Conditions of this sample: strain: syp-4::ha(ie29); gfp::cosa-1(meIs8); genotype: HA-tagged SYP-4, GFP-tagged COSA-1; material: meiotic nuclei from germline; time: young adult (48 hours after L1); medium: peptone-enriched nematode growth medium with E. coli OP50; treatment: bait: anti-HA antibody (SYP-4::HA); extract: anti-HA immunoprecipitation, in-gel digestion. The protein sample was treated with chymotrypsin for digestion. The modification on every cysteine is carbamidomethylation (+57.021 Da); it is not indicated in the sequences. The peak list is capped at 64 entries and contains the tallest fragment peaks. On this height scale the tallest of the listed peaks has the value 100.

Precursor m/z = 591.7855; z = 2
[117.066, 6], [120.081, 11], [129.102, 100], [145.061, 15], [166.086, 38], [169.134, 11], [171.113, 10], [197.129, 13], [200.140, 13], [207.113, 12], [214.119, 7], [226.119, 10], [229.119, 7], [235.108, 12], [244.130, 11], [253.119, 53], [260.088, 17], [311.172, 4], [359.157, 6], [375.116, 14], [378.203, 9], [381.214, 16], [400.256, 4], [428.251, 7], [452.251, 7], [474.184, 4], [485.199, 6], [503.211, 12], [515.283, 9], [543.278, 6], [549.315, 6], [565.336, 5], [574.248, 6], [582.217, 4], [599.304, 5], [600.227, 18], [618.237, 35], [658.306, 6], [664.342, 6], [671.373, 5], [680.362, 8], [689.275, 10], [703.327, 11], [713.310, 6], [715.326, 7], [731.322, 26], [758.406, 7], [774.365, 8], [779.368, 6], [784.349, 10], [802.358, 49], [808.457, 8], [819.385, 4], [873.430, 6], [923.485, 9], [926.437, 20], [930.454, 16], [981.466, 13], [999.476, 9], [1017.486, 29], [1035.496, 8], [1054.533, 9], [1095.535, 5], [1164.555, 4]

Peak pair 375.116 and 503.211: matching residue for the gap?
Between the peaks lies a gap of 128.095, matching lysine (K), for which the residue mass is 128.095.

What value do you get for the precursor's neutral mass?
1181.556 Da, from (m/z − 1.00728) × 2.

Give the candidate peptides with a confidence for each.
SGDDKDLAKSF (prob. 99%)

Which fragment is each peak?
a2	117.066
immonium F	120.081
b2	145.061
y1	166.086
int(AK)	200.140
int(DL)	229.119
y2-H2O	235.108
int(DK)	244.130
y2	253.119
b3	260.088
int(DDK)	359.157
b4	375.116
y3	381.214
int(LAKS)	400.256
int(KDLA)	428.251
y4	452.251
int(DDKD)	474.184
b5-H2O	485.199
b5	503.211
y5	565.336
b6-H2O	600.227
b6	618.237
y6	680.362
a7	703.327
b7-H2O	713.310
b7	731.322
a8	774.365
b8-H2O	784.349
b8	802.358
y7	808.457
y8	923.485
b9	930.454
b10-H2O	999.476
b10	1017.486
y10	1095.535

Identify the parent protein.
Major sperm protein (CELE_F36H12.3, O76719), residues 308 to 318; the same sequence is also encoded elsewhere (other genes: 1).

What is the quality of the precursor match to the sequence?
Against the calculated m/z of 591.7855, the error is 0.0 ppm.

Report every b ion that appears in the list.
b2, b3, b4, b5, b6, b7, b8, b9 and b10.